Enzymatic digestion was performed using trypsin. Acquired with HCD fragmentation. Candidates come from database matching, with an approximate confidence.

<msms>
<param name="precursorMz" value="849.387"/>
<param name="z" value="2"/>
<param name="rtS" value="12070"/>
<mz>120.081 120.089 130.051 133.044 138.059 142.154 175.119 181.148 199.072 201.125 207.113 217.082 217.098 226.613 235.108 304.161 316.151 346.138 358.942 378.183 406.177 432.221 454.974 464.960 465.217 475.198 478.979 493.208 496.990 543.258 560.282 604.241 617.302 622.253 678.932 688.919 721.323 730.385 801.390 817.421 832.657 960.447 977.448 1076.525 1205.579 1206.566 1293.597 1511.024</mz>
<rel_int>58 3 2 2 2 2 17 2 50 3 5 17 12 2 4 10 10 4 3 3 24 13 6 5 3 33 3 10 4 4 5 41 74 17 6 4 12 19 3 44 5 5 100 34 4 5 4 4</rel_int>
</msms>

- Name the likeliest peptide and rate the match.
    [Gln->pyro-Glu]-QFFSEVC[Carbamidomethyl]SLGQQER (99%)

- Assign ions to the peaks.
  120.081: imm(F)
133.044: imm(C(cam))
175.119: y1
199.072: internal SE-H2O
201.125: internal SL
207.113: internal FS-CO
217.082: internal SE
217.098: internal FS-H2O
235.108: internal FS
304.161: y2
316.151: internal SEV
378.183: a3
406.177: b3
432.221: y3
465.217: a4
475.198: b4-H2O
493.208: b4
543.258: y4-NH3
560.282: y4
604.241: b5-H2O
617.302: y5
622.253: b5
721.323: b6
730.385: y6
817.421: y7
977.448: y8
1076.525: y9
1205.579: y10

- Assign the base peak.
  The annotation at m/z 977.448 is y8, which stands for the last 8 residues (CSLGQQER), charge 1+.

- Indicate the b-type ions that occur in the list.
  b3, b4, b5 and b6.

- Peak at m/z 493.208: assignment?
  The identity of the m/z 493.208 peak is b4: the first 4 residues (QFFS), charge 1+.

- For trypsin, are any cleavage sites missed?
  No site was missed.